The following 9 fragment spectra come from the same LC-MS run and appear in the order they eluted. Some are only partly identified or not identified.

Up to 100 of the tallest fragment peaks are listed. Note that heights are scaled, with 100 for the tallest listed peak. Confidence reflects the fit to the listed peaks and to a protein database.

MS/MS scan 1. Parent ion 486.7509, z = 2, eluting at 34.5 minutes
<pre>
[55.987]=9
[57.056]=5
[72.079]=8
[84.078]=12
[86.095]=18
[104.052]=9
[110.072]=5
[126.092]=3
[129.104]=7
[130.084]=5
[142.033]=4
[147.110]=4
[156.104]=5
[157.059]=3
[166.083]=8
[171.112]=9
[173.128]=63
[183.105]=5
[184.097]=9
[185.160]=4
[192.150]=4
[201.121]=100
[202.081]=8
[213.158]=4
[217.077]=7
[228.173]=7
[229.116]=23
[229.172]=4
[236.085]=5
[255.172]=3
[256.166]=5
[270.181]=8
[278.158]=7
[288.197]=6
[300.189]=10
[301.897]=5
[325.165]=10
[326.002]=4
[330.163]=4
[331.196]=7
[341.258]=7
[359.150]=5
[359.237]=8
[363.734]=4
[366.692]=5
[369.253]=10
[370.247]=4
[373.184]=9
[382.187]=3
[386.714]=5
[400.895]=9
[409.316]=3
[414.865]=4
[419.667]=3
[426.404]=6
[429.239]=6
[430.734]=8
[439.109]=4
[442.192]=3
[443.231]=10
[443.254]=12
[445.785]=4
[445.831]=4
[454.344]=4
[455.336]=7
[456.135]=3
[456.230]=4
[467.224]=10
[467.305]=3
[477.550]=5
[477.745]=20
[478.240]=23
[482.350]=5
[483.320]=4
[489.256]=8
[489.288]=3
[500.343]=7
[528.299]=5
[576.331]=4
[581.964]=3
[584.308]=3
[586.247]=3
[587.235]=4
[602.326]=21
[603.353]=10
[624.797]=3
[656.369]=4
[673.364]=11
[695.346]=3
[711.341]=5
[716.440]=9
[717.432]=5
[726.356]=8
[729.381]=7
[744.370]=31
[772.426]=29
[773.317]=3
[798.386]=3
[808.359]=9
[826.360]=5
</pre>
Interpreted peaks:
201.121 a2
744.370 y6
229.116 b2
478.240 parent-NH3++
477.745 parent-H2O++
86.095 imm(L/I)
467.224 internal LTDH
808.359 b7-H2O
104.052 imm(M)
726.356 y6-H2O
278.158 y2
429.239 y7++
528.299 y4
110.072 imm(H)
130.084 y1-NH3
826.360 b7
147.110 y1
330.163 b3
798.386 a7
695.346 b6
Suggested sequence: DLTDHLMK
Confidence in the match: 0.90
PTMs: none
Molecular formula: C41H69N11O14S
Observed mass: 971.487 Da

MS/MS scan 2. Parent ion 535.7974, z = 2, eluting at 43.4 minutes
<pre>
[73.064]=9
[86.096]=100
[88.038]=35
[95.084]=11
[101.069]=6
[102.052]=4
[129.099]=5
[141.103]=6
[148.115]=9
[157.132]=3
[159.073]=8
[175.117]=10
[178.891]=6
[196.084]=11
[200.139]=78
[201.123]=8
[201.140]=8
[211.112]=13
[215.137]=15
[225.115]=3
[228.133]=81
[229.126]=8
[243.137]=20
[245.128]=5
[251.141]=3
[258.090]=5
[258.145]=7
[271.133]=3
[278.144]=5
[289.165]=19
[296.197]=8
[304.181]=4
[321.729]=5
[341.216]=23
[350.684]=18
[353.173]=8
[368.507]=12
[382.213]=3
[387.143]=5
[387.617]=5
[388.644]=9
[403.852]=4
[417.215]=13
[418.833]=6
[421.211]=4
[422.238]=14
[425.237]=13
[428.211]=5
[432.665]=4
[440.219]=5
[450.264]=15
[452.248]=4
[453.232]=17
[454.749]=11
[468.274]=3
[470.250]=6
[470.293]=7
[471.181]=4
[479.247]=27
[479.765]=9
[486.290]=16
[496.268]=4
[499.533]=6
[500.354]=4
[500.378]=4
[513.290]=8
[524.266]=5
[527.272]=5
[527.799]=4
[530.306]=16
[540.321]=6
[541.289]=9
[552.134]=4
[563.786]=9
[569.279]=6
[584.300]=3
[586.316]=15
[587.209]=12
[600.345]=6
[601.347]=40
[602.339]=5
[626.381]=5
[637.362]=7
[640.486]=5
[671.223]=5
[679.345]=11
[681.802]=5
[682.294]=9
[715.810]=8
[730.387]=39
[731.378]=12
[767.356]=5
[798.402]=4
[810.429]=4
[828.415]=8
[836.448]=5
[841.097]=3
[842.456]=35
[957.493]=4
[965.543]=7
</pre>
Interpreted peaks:
86.096 imm(L/I)
228.133 b2
200.139 a2
601.347 y5
730.387 y6
479.247 y8++
341.216 b3
289.165 y2
453.232 b4-NH3
530.306 y4
422.238 y7++
211.112 b2-NH3
417.215 y3
175.117 y1
541.289 b5
637.362 b6-NH3
101.069 imm(Q)
470.250 y8-H2O++
524.266 b5-NH3
428.211 internal NIEA
452.248 b4-H2O
957.493 y8
584.300 y5-NH3
Suggested sequence: LNIEALQNR
Confidence in the match: 0.90
PTMs: none
Molecular formula: C45H79N15O15
From protein: E1 ubiquitin-activating enzyme (L484_011695, W9QQR2)
Observed mass: 1069.580 Da

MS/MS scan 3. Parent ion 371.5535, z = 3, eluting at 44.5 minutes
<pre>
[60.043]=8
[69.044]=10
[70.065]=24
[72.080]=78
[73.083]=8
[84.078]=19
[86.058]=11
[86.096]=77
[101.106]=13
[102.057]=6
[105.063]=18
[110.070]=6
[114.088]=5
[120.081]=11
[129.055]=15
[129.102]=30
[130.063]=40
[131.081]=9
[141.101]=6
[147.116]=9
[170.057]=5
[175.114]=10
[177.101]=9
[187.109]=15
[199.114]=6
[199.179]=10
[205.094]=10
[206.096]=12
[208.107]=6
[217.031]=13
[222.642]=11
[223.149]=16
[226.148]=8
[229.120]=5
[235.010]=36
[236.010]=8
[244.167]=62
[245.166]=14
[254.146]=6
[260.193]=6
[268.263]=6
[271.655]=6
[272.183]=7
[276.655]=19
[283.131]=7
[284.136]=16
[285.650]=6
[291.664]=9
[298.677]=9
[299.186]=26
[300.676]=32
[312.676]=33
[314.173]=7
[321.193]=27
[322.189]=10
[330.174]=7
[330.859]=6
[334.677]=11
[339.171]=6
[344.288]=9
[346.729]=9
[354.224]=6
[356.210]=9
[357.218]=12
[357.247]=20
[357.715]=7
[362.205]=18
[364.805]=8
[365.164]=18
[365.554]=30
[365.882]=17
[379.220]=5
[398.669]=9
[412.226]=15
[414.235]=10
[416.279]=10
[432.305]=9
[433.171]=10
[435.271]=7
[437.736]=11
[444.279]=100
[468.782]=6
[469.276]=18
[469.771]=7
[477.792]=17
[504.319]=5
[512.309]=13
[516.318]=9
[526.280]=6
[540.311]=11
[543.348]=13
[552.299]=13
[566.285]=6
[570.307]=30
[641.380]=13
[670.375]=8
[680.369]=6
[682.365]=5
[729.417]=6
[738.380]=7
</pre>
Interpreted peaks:
444.279 y4
72.080 imm(V)
86.096 imm(L/I)
365.554 parent-H2O+++
570.307 b5
129.102 y1-H2O
70.065 imm(P)
365.882 parent-NH3+++
552.299 b5-H2O
543.348 y5
222.642 y4++
147.116 y1
73.083 imm(V) iso1
60.043 imm(S)
272.183 y5++
314.173 y3-NH3
357.715 y7++
285.650 b5++
102.057 imm(E)
Suggested sequence: LERNGVIPSK
Confidence in the match: 0.65
Observed mass: 1111.639 Da

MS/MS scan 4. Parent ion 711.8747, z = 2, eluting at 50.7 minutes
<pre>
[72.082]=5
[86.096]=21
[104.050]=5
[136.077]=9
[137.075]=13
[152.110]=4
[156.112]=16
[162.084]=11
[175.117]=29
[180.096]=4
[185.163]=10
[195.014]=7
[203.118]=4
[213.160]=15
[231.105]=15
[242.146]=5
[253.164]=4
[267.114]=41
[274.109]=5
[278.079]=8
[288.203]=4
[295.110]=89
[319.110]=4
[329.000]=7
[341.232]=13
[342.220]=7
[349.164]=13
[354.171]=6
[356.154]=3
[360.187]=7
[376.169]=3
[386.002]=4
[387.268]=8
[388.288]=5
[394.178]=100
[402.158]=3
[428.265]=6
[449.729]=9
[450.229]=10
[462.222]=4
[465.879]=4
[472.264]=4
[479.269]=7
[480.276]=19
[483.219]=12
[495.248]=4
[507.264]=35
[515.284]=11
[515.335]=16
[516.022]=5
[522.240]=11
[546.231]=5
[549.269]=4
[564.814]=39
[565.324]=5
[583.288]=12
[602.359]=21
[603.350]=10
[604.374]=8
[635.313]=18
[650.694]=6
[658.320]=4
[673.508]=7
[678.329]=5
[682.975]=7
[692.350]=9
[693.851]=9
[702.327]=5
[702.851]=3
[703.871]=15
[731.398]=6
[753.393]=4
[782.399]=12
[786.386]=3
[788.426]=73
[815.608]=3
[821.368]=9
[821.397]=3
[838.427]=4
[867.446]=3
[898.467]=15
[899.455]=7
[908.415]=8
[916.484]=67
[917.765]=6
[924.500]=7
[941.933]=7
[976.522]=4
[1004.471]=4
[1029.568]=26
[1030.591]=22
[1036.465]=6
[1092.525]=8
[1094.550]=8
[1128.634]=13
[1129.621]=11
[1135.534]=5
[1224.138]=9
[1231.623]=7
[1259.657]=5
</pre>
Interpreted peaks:
394.178 b3
295.110 b2
788.426 y8
916.484 y9
267.114 a2
564.814 y11++
507.264 b4
175.117 y1
1029.568 y10
86.096 imm(L/I)
602.359 y6
635.313 b5
515.335 y5
213.160 internal VI
898.467 y9-H2O
1128.634 y11
515.284 y10++
450.229 y9-NH3++
185.163 internal VI-CO
136.077 imm(Y)
692.350 b6
908.415 b8
387.268 y3
479.269 a4
899.455 y9-NH3
1231.623 b12-NH3
731.398 y7
1036.465 b10
104.050 imm(M)
1259.657 y12
1135.534 b11
72.082 imm(V)
288.203 y2
376.169 b3-H2O
402.158 internal QGES
821.397 b7
Suggested sequence: YMVIQGESGAVIR
Confidence in the match: 0.99
PTMs: none
Molecular formula: C62H103N17O19S
From protein: Profilin (L484_006986, W9SH04)
Observed mass: 1421.735 Da

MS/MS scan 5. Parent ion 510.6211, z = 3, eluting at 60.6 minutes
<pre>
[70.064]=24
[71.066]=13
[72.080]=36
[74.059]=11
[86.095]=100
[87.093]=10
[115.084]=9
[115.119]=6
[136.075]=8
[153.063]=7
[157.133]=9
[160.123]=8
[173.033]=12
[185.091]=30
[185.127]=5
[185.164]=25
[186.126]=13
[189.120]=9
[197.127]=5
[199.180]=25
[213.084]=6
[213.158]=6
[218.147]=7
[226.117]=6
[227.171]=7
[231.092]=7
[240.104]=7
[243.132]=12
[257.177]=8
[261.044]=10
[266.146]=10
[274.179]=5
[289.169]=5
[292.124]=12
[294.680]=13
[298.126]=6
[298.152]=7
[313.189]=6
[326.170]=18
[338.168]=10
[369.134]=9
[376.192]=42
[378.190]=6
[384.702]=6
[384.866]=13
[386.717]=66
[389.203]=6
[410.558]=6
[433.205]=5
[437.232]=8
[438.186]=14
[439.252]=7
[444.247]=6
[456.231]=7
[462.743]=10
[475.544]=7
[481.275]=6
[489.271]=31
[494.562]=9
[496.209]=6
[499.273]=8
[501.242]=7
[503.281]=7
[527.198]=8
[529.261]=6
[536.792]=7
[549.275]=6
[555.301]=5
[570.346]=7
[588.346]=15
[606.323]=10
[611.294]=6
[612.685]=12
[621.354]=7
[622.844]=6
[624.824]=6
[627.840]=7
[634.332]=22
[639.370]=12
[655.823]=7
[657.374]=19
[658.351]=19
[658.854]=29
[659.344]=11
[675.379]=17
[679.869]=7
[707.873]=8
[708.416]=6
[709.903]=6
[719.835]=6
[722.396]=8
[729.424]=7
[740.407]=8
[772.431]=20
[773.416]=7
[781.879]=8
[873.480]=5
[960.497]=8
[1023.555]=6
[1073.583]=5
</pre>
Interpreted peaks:
86.095 imm(L/I)
386.717 y7++
376.192 y3
72.080 imm(V)
489.271 y4
185.091 internal PS
185.164 internal VL-CO
199.180 a2
70.064 imm(P)
772.431 y7
657.374 b6
658.351 y6-NH3
675.379 y6
588.346 y5
294.680 y5++
243.132 internal IE
639.370 b6-H2O
74.059 imm(T)
437.232 y8++
960.497 y9
740.407 b7-H2O
570.346 b5
439.252 b4-H2O
227.171 b2
1023.555 b10-H2O
213.158 internal VL
1073.583 y10
873.480 y8
Suggested sequence: LIETLSTPSVLSNR
Confidence in the match: 0.99
PTMs: none
Molecular formula: C66H116N18O23
From protein: WPP domain-containing protein (L484_006808, W9S572)
Observed mass: 1528.841 Da

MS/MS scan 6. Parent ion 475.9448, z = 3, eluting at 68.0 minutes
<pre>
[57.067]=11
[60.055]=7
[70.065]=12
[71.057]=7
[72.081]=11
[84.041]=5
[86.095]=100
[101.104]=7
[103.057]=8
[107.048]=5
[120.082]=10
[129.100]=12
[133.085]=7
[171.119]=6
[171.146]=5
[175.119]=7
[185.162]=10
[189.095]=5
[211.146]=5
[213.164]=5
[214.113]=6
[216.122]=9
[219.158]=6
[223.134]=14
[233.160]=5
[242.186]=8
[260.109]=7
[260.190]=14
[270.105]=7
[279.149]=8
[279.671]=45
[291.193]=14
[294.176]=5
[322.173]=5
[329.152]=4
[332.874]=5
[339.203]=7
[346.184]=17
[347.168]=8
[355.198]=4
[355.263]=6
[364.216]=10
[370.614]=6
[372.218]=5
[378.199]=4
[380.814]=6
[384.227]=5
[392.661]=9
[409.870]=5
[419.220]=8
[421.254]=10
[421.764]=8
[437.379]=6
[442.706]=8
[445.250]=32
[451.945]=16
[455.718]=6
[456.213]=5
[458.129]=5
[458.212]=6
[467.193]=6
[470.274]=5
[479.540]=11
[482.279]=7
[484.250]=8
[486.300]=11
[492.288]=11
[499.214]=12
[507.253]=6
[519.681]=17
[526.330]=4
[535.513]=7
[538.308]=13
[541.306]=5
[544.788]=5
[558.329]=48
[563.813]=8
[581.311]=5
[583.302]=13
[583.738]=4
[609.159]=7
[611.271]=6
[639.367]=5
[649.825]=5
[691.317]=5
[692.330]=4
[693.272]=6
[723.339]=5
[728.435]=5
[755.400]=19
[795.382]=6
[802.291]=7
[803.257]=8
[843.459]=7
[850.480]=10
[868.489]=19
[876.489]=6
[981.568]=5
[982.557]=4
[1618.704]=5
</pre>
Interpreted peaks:
86.095 imm(L/I)
558.329 y5
279.671 y5++
445.250 y4
755.400 b7
868.489 b8
346.184 y3
70.065 imm(P)
72.081 imm(V)
486.300 b4
120.082 imm(F)
850.480 b8-H2O
242.186 b2
482.279 b9-H2O++
843.459 y8
175.119 y1
270.105 internal PDG
541.306 y5-NH3
470.274 parent-NH3+++
728.435 y7
981.568 b9
378.199 b7++
329.152 y3-NH3
Suggested sequence: KLPFPDGILVNGR
Confidence in the match: 0.99
PTMs: none
Molecular formula: C66H108N18O17
From protein: L-ascorbate oxidase-like protein (L484_011664, W9RQI7)
Observed mass: 1424.813 Da

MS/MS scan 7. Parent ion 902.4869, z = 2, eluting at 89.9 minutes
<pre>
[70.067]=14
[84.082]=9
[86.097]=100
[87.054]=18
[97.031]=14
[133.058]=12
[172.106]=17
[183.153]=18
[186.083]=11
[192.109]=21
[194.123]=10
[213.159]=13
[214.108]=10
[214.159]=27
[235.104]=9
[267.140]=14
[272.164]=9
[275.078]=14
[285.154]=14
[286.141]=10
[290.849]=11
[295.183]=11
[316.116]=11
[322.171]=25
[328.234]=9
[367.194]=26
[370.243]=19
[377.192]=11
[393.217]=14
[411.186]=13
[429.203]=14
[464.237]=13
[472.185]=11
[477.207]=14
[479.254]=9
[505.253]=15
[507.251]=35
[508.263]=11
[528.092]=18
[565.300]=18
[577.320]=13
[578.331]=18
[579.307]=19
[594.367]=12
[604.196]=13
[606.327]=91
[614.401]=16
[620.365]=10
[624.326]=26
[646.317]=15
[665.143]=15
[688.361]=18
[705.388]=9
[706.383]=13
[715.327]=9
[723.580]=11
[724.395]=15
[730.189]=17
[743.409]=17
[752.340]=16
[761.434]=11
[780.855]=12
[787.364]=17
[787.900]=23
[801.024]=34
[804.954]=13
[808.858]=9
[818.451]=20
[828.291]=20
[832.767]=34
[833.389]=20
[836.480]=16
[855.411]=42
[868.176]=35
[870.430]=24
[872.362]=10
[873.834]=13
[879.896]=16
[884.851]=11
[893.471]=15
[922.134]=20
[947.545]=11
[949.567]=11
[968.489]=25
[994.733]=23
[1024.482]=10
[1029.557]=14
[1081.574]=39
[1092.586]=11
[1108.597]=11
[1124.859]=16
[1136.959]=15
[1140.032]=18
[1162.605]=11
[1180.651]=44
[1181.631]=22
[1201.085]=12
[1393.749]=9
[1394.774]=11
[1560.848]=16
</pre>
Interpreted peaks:
86.097 imm(L/I)
606.327 b6-H2O
1180.651 y10
855.411 y7
1081.574 y9
507.251 b5-H2O
624.326 b6
968.489 y8
322.171 b3-H2O
87.054 imm(N)
836.480 b8
1560.848 y14-NH3
724.395 y13-NH3++
893.471 parent-H2O++
285.154 internal ANV
70.067 imm(P)
393.217 b4-H2O
706.383 b7-NH3
577.320 y5
464.237 y4
949.567 b9
1393.749 y12
705.388 b7-H2O
Suggested sequence: EPLANVVLLDYISTEK
Confidence in the match: 0.90
PTMs: none
Molecular formula: C82H134N18O27
From protein: MPN domain-containing protein (L484_014870, W9S237)
Observed mass: 1802.959 Da

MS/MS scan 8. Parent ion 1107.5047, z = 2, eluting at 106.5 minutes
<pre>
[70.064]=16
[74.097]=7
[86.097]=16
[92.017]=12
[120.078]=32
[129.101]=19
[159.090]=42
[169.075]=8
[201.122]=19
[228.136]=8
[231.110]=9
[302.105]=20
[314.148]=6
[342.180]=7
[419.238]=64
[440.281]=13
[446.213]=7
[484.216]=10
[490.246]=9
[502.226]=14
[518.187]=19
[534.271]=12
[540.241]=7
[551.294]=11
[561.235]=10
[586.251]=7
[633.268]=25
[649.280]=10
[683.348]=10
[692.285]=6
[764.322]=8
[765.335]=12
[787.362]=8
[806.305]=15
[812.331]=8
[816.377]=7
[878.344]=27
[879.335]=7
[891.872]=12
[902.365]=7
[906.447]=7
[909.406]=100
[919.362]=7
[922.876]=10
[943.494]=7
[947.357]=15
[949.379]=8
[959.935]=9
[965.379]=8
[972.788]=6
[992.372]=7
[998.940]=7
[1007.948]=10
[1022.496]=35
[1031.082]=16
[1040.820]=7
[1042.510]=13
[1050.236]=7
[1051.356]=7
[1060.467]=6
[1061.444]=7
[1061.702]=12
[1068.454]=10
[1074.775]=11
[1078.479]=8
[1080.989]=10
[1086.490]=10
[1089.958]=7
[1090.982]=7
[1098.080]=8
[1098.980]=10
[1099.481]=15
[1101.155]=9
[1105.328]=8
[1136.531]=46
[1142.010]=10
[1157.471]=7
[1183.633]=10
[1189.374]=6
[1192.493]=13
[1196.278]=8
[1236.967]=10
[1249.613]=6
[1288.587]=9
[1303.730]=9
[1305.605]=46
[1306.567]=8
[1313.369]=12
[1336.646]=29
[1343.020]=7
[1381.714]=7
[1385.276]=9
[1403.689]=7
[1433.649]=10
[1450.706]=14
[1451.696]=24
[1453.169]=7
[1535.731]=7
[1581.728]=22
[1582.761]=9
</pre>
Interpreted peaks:
909.406 y7
419.238 y3
1305.605 b11
1136.531 y9
159.090 imm(W)
1022.496 y8
120.078 imm(F)
1336.646 y11
878.344 b7
633.268 b5
1581.728 y13
201.122 b2
70.064 imm(P)
86.097 imm(L/I)
1099.481 parent-NH3++ iso1
1450.706 y12
502.226 b4
1192.493 b10
534.271 y4
1433.649 y12-NH3
484.216 b4-H2O
1098.980 parent-NH3++
965.379 b8
1061.444 b9-NH3
1249.613 y10
Suggested sequence: SLWDMMNSINLPYDDPFR
Confidence in the match: 0.99
PTMs: none
Molecular formula: C99H144N24O30S2
From protein: SHSP domain-containing protein (L484_016474, W9QR81)
Observed mass: 2212.995 Da

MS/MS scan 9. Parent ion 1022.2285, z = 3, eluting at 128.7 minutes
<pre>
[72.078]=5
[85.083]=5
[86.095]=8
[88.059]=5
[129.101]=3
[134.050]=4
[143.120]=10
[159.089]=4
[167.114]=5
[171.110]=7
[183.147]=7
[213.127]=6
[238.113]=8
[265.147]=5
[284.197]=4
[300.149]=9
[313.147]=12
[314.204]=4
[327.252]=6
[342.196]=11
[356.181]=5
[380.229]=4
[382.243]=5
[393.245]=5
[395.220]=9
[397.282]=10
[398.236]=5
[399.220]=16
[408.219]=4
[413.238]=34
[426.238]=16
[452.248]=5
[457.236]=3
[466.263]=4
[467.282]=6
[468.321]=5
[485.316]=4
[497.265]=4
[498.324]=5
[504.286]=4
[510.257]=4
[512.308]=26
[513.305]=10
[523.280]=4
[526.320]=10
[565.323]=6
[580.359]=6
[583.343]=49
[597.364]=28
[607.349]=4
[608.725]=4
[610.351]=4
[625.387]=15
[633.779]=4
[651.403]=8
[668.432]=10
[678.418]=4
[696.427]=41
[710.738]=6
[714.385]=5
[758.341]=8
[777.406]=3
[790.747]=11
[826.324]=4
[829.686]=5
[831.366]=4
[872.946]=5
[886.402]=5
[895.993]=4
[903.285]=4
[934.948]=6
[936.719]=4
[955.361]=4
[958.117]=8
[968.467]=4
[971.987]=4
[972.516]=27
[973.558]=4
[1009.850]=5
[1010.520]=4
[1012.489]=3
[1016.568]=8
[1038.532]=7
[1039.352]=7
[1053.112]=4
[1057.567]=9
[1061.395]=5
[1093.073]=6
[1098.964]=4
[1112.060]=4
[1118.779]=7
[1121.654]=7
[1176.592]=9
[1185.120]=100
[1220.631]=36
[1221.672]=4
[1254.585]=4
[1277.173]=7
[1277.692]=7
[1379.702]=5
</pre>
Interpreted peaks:
1185.120 y23++
696.427 b7
1220.631 y24++
413.238 internal ALDL
972.516 y18++
512.308 b5
399.220 b4
625.387 b6
313.147 internal PSAG
668.432 a7
143.120 a2
1176.592 y23-NH3++
1057.567 y20++
1016.568 parent-NH3+++
86.095 imm(L/I)
1277.173 y25++
1121.654 b12
171.110 b2
1093.073 y21++
72.078 imm(V)
393.245 y3
678.418 b7-H2O
523.280 internal PSAGLP
284.197 b3
129.101 y1-H2O
Suggested sequence: VALDLLAPSAGLPPIGAIEEMDKVVGDVFK
Confidence in the match: 0.90
PTMs: none
Molecular formula: C140H230N32O42S
From protein: EF-hand domain-containing protein (L484_003233, W9QG68)
Observed mass: 3063.664 Da

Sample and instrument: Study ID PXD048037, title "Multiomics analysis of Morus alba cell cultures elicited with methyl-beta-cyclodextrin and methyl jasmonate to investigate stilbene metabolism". The sample originates from Morus alba. Sample details: material: suspension culture cells; extract: total protein, phenol extraction, tryptic digest; treatment: control (unelicited); time: 72 h. Protein digestion was performed with trypsin. Setup: 6550 iFunnel Q-TOF LC/MS, CID.